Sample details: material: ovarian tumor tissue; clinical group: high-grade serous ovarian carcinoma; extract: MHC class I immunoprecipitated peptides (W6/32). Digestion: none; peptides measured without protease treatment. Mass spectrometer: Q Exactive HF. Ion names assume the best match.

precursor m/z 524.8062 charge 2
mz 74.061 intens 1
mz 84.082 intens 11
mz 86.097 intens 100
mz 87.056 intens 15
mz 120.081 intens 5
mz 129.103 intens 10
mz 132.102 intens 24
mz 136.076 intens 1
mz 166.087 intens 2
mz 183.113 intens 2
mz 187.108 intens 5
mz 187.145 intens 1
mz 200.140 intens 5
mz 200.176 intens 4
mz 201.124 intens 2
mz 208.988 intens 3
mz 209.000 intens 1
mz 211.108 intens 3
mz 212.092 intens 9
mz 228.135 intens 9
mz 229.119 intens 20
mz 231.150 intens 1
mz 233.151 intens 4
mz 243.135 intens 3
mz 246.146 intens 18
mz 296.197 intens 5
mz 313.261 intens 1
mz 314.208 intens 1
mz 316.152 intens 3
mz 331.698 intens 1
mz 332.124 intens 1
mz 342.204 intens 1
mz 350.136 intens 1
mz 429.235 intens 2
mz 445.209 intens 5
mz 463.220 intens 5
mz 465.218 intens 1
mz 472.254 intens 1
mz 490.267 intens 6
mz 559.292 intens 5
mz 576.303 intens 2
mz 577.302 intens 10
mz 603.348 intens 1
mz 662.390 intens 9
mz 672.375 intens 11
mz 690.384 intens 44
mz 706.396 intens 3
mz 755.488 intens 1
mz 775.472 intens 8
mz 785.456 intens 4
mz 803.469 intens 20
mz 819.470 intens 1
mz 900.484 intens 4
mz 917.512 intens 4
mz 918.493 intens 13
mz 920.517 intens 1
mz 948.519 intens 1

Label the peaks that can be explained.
{"86.10": "imm. L/I", "690.38": "b6", "132.10": "y1", "803.47": "b7", "229.12": "y2-NH3", "246.15": "y2", "87.06": "imm. N", "84.08": "imm. K-NH3", "672.38": "b6-H2O", "577.30": "b5", "228.14": "y2-H2O", "662.39": "a6", "775.47": "a7", "490.27": "b4", "120.08": "imm. F", "463.22": "internal-FDSL", "559.29": "b5-H2O", "296.20": "internal-SLL-H2O", "200.18": "a2", "917.51": "b8", "900.48": "b8-NH3", "785.46": "b7-H2O", "316.15": "internal-DSL", "201.12": "internal-SL", "183.11": "internal-SL-H2O", "429.24": "internal-DSLL", "350.14": "internal-FDS", "332.12": "internal-FDS-H2O", "920.52": "y8", "472.25": "b4-H2O", "342.20": "y3-NH3", "314.21": "internal-SLL"}

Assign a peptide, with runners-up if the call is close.
KVFDSLLNL 99%

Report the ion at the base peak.
The identity of the m/z 86.097 peak is imm. L/I: the immonium ion of leucine or isoleucine.

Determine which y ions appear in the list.
y1, y2 and y8.

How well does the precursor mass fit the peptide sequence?
The calculated m/z comes out at 524.8055, for an error of +1.3 ppm.

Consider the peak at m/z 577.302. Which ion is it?
What appears at m/z 577.302 is b5, namely the first 5 residues (KVFDS), charge 1+.